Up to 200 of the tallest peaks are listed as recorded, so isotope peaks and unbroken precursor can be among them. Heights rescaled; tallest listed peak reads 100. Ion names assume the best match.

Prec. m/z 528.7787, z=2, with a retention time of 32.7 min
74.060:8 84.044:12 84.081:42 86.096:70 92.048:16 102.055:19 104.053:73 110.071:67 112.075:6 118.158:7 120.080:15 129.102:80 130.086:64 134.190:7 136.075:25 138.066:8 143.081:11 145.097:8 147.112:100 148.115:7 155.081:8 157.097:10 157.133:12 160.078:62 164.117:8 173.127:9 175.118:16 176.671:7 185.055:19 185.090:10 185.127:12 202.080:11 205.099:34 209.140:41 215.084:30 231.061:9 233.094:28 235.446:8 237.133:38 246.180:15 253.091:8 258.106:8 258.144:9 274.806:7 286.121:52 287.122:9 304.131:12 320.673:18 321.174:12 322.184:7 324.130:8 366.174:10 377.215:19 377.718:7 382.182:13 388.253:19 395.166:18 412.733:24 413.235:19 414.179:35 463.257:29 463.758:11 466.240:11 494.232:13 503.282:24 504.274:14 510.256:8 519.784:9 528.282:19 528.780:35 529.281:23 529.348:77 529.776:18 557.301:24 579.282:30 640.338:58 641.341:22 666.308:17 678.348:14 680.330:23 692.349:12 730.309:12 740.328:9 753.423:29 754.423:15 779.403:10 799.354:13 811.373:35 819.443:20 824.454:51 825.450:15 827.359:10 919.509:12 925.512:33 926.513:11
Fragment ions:
- 74.060: imm(T)
- 84.081: imm(K-NH3)
- 86.096: imm(L/I)
- 104.053: imm(M)
- 110.071: imm(H)
- 129.102: y1-H2O+
- 130.086: y1-NH3+
- 143.081: AA internal
- 147.112: y1+
- 148.115: y1+ iso1
- 157.133: AL-CO internal
- 185.127: AL internal
- 205.099: a2+
- 215.084: b2-H2O+
- 233.094: b2+
- 246.180: y2+
- 253.091: HD internal
- 258.106: DAA internal
- 286.121: b3-H2O+
- 287.122: b3-H2O+ iso1
- 304.131: b3+
- 320.673: y6++
- 321.174: y6++ iso1
- 322.184: ALH internal
- 324.130: HDA internal
- 366.174: LHD internal
- 377.215: y7++
- 377.718: y7++ iso1
- 388.253: y4+
- 395.166: HDAA internal
- 412.733: y8++
- 413.235: y8++ iso1
- 463.257: y9++
- 463.758: y9++ iso1
- 503.282: y5+
- 528.780: precursor++
- 529.281: precursor++ iso1
- 640.338: y6+
- 641.341: y6+ iso1
- 753.423: y7+
- 754.423: y7+ iso1
- 811.373: b8+
- 824.454: y8+
- 825.450: y8+ iso1
- 925.512: y9+
- 926.513: y9+ iso1
Candidates, best first:
- MTALHDAAVK [secure, 99%]
Modifications: none
Calculated mass: 1055.5434 Da
Mass error: -0.5 ppm
Intensity explained: 61%
Bond coverage: 8 of 9
Stretches of unproven order: none

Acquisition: The sample: organism: bacterioplankton community (unclassified bacteria); material: seawater, 0.2-3 µm filter fraction (free-living bacteria); setting: coastal North Sea, 1 m depth, spring phytoplankton bloom; time: sampling day 7; time of day: 9 pm (late); fraction: gel slice 19. The protease here was trypsin. MS/MS on Q Exactive, fragmentation by HCD.